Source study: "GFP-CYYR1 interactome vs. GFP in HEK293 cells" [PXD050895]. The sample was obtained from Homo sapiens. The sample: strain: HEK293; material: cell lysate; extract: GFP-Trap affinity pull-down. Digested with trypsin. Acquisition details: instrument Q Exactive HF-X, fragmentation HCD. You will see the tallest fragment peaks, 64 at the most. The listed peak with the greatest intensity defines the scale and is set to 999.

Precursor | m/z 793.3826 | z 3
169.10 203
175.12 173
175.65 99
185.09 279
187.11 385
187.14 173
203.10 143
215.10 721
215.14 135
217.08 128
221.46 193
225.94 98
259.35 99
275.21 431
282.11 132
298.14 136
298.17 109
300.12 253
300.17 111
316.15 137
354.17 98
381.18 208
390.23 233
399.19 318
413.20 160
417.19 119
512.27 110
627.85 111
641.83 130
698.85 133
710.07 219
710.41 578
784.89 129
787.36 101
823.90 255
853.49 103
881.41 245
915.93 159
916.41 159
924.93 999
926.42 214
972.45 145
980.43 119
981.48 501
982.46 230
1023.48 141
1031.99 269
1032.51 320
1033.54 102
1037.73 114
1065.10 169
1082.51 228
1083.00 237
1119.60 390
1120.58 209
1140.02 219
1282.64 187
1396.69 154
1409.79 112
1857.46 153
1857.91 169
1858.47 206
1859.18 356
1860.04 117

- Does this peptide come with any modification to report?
  No, nothing to report.

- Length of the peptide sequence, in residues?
  Residue count: 21.

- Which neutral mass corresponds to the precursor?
  Taking the proton mass 1.00728 off the m/z and then multiplying by 3 gives 2377.126 Da.

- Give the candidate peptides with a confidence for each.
  VDTTLSDSYNYSGTENLKDKK (0.99)

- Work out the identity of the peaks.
  y(16)++ (924.93), b(2)+ (215.10), y(17)++ (981.48), y(2)+ (275.21), y(10)+ (1119.60), a(2)+ (187.11), b(4)-H2O+ (399.19), internal TT-H2O (185.09), y(18)++ (1031.99), y(14)++ (823.90), y(15)++ (881.41), y(3)+ (390.23), y(19)++ (1082.51), y(20)++ (1140.02), y(11)+ (1282.64), internal TL-CO (187.14), y(16)-H2O++ (915.93), y(16)-NH3++ (916.41), y(12)+ (1396.69), y(17)-H2O++ (972.45), internal TT (203.10), y(18)-NH3++ (1023.48), b(3)+ (316.15), b(3)-H2O+ (298.14), internal TL (215.14), y(12)++ (698.85), y(11)++ (641.83), internal DT (217.08), b(4)+ (417.19), b(5)-H2O+ (512.27)

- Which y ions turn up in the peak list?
  y2, y3, y10, y11, y12, y14, y15, y16, y17, y18, y19 and y20.

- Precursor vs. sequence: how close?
  Theoretical m/z = 793.3834, thus error = -1.1 ppm.

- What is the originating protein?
  Zinc finger FYVE domain-containing protein 16 (ZFYVE16, Q7Z3T8), residues 211 to 231.

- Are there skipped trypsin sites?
  2; cleavage was missed after K18 and K20.